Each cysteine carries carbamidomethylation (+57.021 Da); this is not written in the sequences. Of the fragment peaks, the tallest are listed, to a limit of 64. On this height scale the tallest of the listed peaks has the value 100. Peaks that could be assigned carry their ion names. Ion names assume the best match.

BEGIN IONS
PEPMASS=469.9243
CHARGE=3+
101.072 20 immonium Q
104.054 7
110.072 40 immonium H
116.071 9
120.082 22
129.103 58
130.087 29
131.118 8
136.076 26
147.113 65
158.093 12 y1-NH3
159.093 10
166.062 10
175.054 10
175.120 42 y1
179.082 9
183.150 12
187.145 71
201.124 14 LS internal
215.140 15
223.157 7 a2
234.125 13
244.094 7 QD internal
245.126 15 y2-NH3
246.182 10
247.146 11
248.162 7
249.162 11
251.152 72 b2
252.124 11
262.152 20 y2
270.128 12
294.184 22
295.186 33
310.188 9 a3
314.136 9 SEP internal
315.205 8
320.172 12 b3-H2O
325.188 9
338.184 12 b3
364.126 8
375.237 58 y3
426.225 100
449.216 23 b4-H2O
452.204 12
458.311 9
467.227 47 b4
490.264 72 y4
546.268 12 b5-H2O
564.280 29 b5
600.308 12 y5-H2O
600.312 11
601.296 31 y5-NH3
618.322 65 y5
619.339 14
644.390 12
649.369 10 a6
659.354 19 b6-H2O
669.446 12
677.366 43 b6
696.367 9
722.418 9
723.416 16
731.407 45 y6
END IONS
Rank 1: LHSEPILQDLSR
Certainty: 99%
PTMs: none
Molecular formula: C61H102N18O20
Matched intensity: 51%
Cleavages seen: 10 of 11
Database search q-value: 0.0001
From protein: DNA-directed RNA polymerase, mitochondrial (POLRMT, O00411)
Protein's organism: Homo sapiens
Measured neutral mass: 1406.751 Da

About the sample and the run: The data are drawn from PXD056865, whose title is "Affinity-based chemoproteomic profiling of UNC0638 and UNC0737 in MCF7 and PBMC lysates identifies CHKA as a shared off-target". The analysed material came from Homo sapiens. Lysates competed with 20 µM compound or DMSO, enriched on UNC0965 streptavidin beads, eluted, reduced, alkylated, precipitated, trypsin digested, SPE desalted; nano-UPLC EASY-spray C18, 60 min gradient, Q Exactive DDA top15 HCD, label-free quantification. Experimental condition: strain: MCF7; material: whole cell lysate; extract: affinity pull-down on immobilised UNC0965 (biotinylated UNC0638). Protein cleavage by trypsin. Tandem mass spectra were obtained on Q Exactive. Multiply charged fragments may be listed at their singly charged m/z, since the data were charge-deconvoluted.